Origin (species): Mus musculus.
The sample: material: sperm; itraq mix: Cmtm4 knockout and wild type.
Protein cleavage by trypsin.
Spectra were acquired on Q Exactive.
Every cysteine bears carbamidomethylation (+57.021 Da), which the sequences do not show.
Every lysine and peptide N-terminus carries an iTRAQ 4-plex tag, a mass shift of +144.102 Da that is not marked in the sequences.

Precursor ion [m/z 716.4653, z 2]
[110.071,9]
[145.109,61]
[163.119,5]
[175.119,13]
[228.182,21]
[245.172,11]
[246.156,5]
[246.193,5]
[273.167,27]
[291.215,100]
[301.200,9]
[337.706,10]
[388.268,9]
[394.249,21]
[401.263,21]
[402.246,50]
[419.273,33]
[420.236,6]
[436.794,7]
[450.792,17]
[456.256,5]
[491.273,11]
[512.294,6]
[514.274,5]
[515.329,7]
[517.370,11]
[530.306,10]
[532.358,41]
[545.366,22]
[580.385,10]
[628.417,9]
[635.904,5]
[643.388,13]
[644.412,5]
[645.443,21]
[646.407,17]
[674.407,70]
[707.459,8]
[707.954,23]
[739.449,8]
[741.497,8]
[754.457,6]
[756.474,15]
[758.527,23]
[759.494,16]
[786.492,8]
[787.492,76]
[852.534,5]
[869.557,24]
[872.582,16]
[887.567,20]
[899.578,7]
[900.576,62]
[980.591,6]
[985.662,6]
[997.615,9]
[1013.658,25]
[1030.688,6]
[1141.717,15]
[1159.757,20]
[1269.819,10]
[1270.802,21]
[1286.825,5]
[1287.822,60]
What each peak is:
291.215 y1+
787.492 b4+
674.407 b3+
900.576 b5+
145.109 whole tag
402.246 y2-NH3+
532.358 y3+
419.273 y2+
273.167 b1+
1013.658 b6+
869.557 y6-H2O+
758.527 y5+
707.954 precursor-NH3++
545.366 b2+
401.263 y2-H2O+
645.443 y4+
394.249 b4++
1159.757 y7+
887.567 y6+
450.792 b5++
646.407 a3+
872.582 a5+
759.494 a4+
1141.717 b7+
245.172 a1+
517.370 a2+
580.385 y7++
628.417 y4-NH3+
741.497 y5-NH3+
707.459 precursor-H2O++
515.329 y3-NH3+
985.662 a6+
Candidate: QKELLLQK 0.99
Modified residues: only the fixed ones; Explained intensity: 73%; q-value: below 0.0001; Observed mass: 1430.916 Da